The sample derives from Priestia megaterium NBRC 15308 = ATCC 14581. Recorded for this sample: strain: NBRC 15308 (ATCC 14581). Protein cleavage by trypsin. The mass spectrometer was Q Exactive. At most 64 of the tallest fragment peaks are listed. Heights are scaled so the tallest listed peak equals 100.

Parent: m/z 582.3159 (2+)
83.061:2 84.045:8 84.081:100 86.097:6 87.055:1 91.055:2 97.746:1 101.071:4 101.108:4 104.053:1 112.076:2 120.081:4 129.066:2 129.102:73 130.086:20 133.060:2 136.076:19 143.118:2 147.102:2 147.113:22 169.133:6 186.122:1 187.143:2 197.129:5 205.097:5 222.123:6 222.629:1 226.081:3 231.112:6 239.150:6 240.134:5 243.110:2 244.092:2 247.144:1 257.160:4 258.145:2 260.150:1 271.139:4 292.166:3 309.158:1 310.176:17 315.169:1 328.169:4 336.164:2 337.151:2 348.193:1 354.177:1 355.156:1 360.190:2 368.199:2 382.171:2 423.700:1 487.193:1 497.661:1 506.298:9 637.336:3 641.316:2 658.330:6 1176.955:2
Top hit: KQNGVMPVYK
Assignment confidence: secure
PTMs: none
Elemental formula: C52H86N14O14S
Calculated mass: 1162.6169 Da
Cleavages seen: 5 of 9
Precursor neutral mass: 1162.617 Da
Labelled peaks:
84.045 → immonium Q-NH3
84.081 → immonium K-NH3
87.055 → immonium N
101.071 → immonium Q
101.108 → a1
104.053 → immonium M
129.102 → y1-H2O
130.086 → y1-NH3
136.076 → immonium Y
147.113 → y1
239.150 → b2-H2O
240.134 → b2-NH3
257.160 → b2
271.139 → int(NGV)
292.166 → y2-H2O
310.176 → y2
328.169 → int(VMP)
354.177 → b3-NH3
360.190 → y6-NH3^2
506.298 → y4
637.336 → y5
658.330 → b6